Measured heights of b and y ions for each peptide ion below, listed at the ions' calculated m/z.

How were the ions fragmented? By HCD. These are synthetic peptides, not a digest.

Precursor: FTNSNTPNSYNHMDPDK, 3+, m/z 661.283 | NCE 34
	[359.193,100.0] = y3
	[1317.553,46.4] = y11
	[659.280,34.9] = y11^2+
	[249.123,20.9] = b2
	[147.113,19.7] = y1
	[1106.457,14.0] = y9
	[742.319,12.6] = y6
	[262.140,12.3] = y2
	[474.219,12.2] = y4
	[709.804,11.2] = y12^2+
	[605.260,10.5] = y5
	[856.362,10.1] = y7
	[1220.500,9.7] = y10
	[1019.425,8.4] = y8
	[303.134,7.0] = y5^2+
	[1418.600,6.2] = y12
	[810.341,5.4] = y14^2+
	[610.754,3.7] = y10^2+
	[867.363,3.5] = y15^2+
	[363.166,3.0] = b3
	[450.198,3.0] = b4
	[564.241,2.4] = b5
	[553.732,2.2] = y9^2+
	[766.825,2.1] = y13^2+
	[1532.643,1.7] = y13
	[510.216,1.4] = y8^2+
	[371.663,1.4] = y6^2+

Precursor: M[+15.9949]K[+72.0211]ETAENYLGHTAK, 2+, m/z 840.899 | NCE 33
	[348.159,100.0] = b2
	[1333.638,71.5] = y12
	[1204.596,70.7] = y11
	[513.278,68.9] = y5
	[477.201,51.9] = b3
	[1103.548,45.3] = y10
	[1032.511,39.4] = y9
	[903.468,35.5] = y8
	[319.198,32.9] = y3
	[456.257,31.2] = y4
	[626.362,30.8] = y6
	[789.425,22.7] = y7
	[218.150,20.7] = y2
	[147.113,19.4] = y1
	[578.249,11.3] = b4
	[1533.754,6.6] = y13
	[649.286,5.5] = b5
	[732.327,3.9] = b12^2+
	[1055.435,3.0] = b8

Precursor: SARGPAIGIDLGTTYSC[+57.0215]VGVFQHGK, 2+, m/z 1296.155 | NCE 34
	[772.410,100.0] = y7
	[341.193,72.9] = y3
	[616.320,69.7] = y5
	[1540.721,66.5] = y14
	[1938.938,48.1] = y18
	[1281.604,45.7] = y11
	[1118.541,41.9] = y10
	[469.252,36.5] = y4
	[1382.652,31.8] = y12
	[1768.832,31.4] = y16
	[1653.805,28.6] = y15
	[1031.509,24.4] = y9
	[871.478,23.3] = y8
	[204.134,21.9] = y2
	[715.389,17.3] = y6
	[1483.700,15.1] = y13
	[147.113,9.7] = y1

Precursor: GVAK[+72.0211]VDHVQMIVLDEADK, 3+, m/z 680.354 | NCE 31
	[157.097,100.0] = b2
	[789.399,69.8] = y7
	[690.330,54.4] = y6
	[941.983,50.8] = y16^2+
	[577.246,34.0] = y5
	[462.219,29.5] = y4
	[333.177,27.3] = y3
	[147.113,23.2] = y1
	[262.140,23.1] = y2
	[906.464,22.5] = y15^2+
	[228.134,20.8] = b3
	[1033.523,20.3] = y9
	[806.406,19.6] = y14^2+
	[902.483,18.9] = y8
	[1006.532,18.5] = b9
	[1137.572,16.6] = b10
	[1161.582,13.9] = y10
	[503.769,12.2] = b9^2+
	[699.358,11.9] = y12^2+
	[428.250,11.1] = b4
	[878.473,10.2] = b8
	[756.872,8.7] = y13^2+
	[1260.650,8.6] = y11
	[779.405,8.1] = b7
	[569.290,5.9] = b10^2+
	[1512.736,4.5] = y13
	[1250.656,4.2] = b11
	[390.206,3.4] = b7^2+
	[345.669,3.1] = y6^2+
	[527.319,3.0] = b5
	[642.346,2.7] = b6
	[1349.725,2.2] = b12
	[395.203,1.0] = y7^2+
	[625.832,1.0] = b11^2+
	[991.517,0.6] = y17^2+
	[451.745,0.5] = y8^2+
	[517.265,0.4] = y9^2+
	[1462.809,0.4] = b13
	[1611.805,0.2] = y14
	[1397.709,0.2] = y12
	[731.908,0.1] = b13^2+

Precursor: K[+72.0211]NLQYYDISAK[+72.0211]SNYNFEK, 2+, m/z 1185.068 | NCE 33
	[315.166,100.0] = b2
	[428.250,74.7] = b3
	[901.405,62.8] = y7
	[1259.590,58.1] = y10
	[556.309,24.2] = b4
	[1650.765,23.3] = y13
	[537.267,22.9] = y4
	[1372.674,21.7] = y11
	[1101.521,20.7] = y8
	[1172.558,20.2] = y9
	[700.330,15.8] = y5
	[1487.701,12.9] = y12
	[147.113,12.4] = y1
	[276.155,10.6] = y2
	[814.373,10.4] = y6

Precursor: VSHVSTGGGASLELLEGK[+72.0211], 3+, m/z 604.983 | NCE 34
	[760.409,100.0] = y6
	[782.379,70.3] = b9
	[324.167,49.4] = b3
	[960.525,46.5] = y8
	[853.416,34.2] = b10
	[423.235,33.8] = b4
	[940.448,33.5] = b11
	[873.493,32.4] = y7
	[110.071,21.4] = y1^2+
	[725.358,14.7] = b8
	[306.161,13.1] = b6^2+
	[510.267,11.9] = b5
	[391.693,10.8] = b9^2+
	[470.728,9.4] = b11^2+
	[187.108,7.1] = b2
	[437.250,6.2] = y7^2+
	[363.182,5.7] = b8^2+
	[668.336,5.7] = b7
	[1088.583,5.6] = y10
	[611.315,5.2] = b6
	[573.306,3.7] = y11^2+

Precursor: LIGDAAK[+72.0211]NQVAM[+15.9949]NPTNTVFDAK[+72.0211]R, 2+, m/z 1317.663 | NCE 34
	[1220.627,100.0] = y10
	[446.272,63.6] = y3
	[708.367,45.1] = y5
	[1334.670,42.6] = y11
	[175.119,38.7] = y1
	[1552.742,38.2] = y13
	[807.436,25.4] = y6
	[908.484,24.9] = y7
	[1022.527,22.6] = y8
	[561.299,21.5] = y4
	[1651.811,17.3] = y14
	[1481.705,12.7] = y12
	[375.235,12.2] = y2
	[541.298,11.0] = b6
	[1300.657,7.9] = b12

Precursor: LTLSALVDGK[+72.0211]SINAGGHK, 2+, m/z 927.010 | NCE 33
	[1254.644,100.0] = y12
	[1155.575,98.6] = y11
	[1040.548,80.4] = y10
	[583.295,54.5] = y6
	[783.411,53.3] = y8
	[1367.728,43.3] = y13
	[215.139,37.2] = b2
	[486.292,33.2] = b5
	[398.215,29.6] = y4
	[469.252,27.4] = y5
	[1525.797,17.0] = y15
	[696.379,15.9] = y7
	[983.527,15.9] = y9
	[1438.765,12.0] = y14
	[627.826,8.5] = y12^2+
	[147.113,7.7] = y1

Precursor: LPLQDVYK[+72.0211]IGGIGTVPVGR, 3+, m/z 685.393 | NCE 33
	[685.390,100.0] = b12^2+
	[685.399,100.0] = y7
	[428.256,47.7] = y9^2+
	[428.262,47.7] = y4
	[912.526,44.2] = y10
	[1029.562,17.5] = b8
	[628.378,16.4] = y6
	[855.505,15.4] = y9
	[829.445,14.7] = b7
	[1025.610,11.8] = y11
	[666.382,11.5] = b6
	[527.330,10.3] = y5
	[515.284,8.4] = b8^2+
	[1256.688,7.8] = b11
	[798.483,6.3] = y8
	[1142.646,5.1] = b9
	[175.119,4.5] = y1
	[567.314,4.3] = b5
	[214.634,4.2] = y4^2+
	[211.144,2.9] = b2
	[600.337,2.9] = b10^2+
	[232.140,2.3] = y2
	[452.287,2.2] = b4
	[331.209,1.5] = y3
	[1199.667,1.5] = b10
	[628.848,0.9] = b11^2+
	[571.826,0.7] = b9^2+
	[324.228,0.5] = b3
	[343.203,0.5] = y7^2+

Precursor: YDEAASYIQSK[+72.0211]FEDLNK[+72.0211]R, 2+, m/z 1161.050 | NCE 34
	[602.362,100.0] = y4
	[1280.648,98.3] = y9
	[1408.707,89.4] = y10
	[993.500,74.1] = y7
	[1521.791,61.8] = y11
	[175.119,57.2] = y1
	[279.098,53.0] = b2
	[717.389,46.7] = y5
	[1771.886,40.8] = y13
	[408.140,37.1] = b3
	[1193.616,36.5] = y8
	[1684.854,32.3] = y12
	[846.432,30.3] = y6
	[479.177,28.1] = b4
	[489.278,23.1] = y3
	[375.235,18.0] = y2
	[1842.923,11.6] = y14
	[550.214,7.5] = b5
	[637.246,7.4] = b6
	[800.310,6.2] = b7

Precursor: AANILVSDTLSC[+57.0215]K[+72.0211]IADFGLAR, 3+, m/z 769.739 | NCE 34
	[749.394,100.0] = y7
	[563.330,67.2] = y5
	[862.478,62.9] = y8
	[257.124,45.7] = b3
	[678.357,41.4] = y6
	[370.208,35.4] = b4
	[1062.594,23.4] = y9
	[175.119,19.2] = y1
	[416.262,18.5] = y4
	[483.293,15.8] = b5
	[246.156,12.5] = y2
	[582.361,12.2] = b6
	[779.911,9.6] = b14^2+
	[143.081,8.1] = b2
	[885.468,5.7] = b9
	[359.240,5.1] = y3
	[784.420,2.2] = b8
	[1085.584,1.9] = b11

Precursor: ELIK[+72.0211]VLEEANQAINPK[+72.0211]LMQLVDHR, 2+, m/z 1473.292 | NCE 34
	[312.178,100.0] = y2
	[1308.709,37.8] = y10
	[655.403,25.3] = b5
	[243.134,25.3] = b2
	[175.119,24.1] = y1
	[556.334,19.4] = b4
	[1422.752,17.1] = y11
	[1011.540,12.6] = y8
	[427.205,9.7] = y3

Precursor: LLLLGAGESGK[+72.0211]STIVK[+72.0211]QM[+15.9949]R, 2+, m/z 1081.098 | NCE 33
	[227.175,100.0] = b2
	[340.259,59.5] = b3
	[1050.561,41.3] = y8
	[175.119,34.0] = y1
	[650.329,33.7] = y4
	[1394.731,29.6] = y11
	[450.213,24.4] = y3
	[749.397,23.4] = y5
	[1580.795,19.8] = y13
	[1307.699,16.2] = y10
	[963.529,13.2] = y7
	[1708.853,9.8] = y15
	[1821.938,8.5] = y16